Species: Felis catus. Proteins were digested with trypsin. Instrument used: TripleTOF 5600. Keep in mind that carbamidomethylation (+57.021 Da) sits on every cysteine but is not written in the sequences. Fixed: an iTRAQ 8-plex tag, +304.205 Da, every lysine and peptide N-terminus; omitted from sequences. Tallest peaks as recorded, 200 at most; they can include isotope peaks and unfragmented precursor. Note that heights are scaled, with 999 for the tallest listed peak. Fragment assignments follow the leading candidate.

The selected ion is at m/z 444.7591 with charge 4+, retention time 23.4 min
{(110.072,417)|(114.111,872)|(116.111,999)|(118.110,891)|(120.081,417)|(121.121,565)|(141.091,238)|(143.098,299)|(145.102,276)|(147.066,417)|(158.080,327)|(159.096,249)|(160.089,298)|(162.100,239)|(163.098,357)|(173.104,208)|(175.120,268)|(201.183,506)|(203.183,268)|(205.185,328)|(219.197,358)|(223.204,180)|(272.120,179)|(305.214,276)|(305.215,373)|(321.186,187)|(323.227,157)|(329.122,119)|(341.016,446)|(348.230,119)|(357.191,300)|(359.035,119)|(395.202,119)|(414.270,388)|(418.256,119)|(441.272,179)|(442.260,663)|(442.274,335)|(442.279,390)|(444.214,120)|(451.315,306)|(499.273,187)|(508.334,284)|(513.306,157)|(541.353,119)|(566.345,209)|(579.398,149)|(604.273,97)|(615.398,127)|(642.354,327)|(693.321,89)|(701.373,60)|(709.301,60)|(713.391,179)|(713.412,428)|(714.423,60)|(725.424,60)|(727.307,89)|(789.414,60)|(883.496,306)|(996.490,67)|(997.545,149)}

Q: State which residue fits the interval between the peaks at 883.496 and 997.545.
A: That is a gap of 114.049, so it matches asparagine (N) (residue mass 114.043).

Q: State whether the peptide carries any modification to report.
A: No.

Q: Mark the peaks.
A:
  451.32 y1
  508.33 y2
  442.27 b1
  713.39 b4
  357.19 b4²⁺
  883.50 b6
  442.26 b6²⁺
  997.55 b7
  499.27 b7²⁺
  414.27 a1
  110.07 immonium H
  305.21 whole tag
  114.11 tag reporter
  116.11 tag reporter
  118.11 tag reporter
  121.12 tag reporter

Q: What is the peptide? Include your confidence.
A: HVGDLGNVTAGK - almost certain

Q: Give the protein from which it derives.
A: Superoxide dismutase [Cu-Zn] (A0ABI7XFG6), residues 147 to 158 (other genes whose proteins hold it: 4).

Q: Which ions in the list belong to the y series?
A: y1 and y2.

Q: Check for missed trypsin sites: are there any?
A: No missed sites.